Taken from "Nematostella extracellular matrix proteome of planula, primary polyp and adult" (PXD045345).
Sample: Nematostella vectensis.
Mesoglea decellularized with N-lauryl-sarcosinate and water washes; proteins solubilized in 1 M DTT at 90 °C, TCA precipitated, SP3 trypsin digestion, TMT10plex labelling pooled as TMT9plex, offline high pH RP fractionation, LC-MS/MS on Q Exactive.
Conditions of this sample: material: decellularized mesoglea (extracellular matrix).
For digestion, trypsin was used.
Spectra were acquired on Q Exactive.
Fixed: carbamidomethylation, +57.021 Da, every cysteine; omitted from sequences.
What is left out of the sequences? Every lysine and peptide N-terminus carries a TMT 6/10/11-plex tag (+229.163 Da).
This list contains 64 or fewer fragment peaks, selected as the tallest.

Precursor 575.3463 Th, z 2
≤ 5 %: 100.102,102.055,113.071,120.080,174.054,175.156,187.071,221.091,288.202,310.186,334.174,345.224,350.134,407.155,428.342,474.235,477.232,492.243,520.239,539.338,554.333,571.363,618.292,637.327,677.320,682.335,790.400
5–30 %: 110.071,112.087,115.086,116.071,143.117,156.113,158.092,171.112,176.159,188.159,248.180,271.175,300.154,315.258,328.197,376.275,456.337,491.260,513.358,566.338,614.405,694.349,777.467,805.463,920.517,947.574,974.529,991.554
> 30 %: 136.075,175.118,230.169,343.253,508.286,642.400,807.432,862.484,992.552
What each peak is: 175.118: y_1+ +R | 288.202: y_2+ +L | 345.224: y_3+ +G | 508.286: y_4+ +Y | 637.327: y_5+ +E | 694.349: y_6+ +G | 807.432: y_7+ +I | 343.253: b_1+ +I | 456.337: b_2+ +I | 513.358: b_3+ +G | 642.400: b_4+ +E | 805.463: b_5+ +Y | 862.484: b_6+ +G | 158.092: y_1-NH3+ | 271.175: y_2-NH3+ | 328.197: y_3-NH3+ | 491.260: y_4-NH3+ | 677.320: y_6-NH3+ | 790.400: y_7-NH3+ | 315.258: a_1+ | 428.342: a_2+ | 614.405: a_4+ | 777.467: a_5+ | 566.338: precursor-H2O++ | 143.117: internal-IG-CO | 171.112: internal-IG | 187.071: internal-GE | 221.091: internal-YG | 300.154: internal-IGE | 334.174: internal-YGL | 350.134: internal-GEY | 407.155: internal-GEYG | 102.055: imm. E | 112.087: imm. R-NH3 | 136.075: imm. Y | 230.169: tag ion
Interpretation: IIGEYGLR
Reliability: 99%
Elemental formula: C50[13C]4H89N12[15N]O14
Mass error: +2.1 ppm
Matched intensity: 71%
Bonds covered: 7 of 7
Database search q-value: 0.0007
Source protein: Small ribosomal subunit protein uS4 (NEMVEDRAFT_v1g237468, A7SS49)
Location: 28-35
Measured neutral mass: 1148.678 Da
Order not fixed by the main ion series: none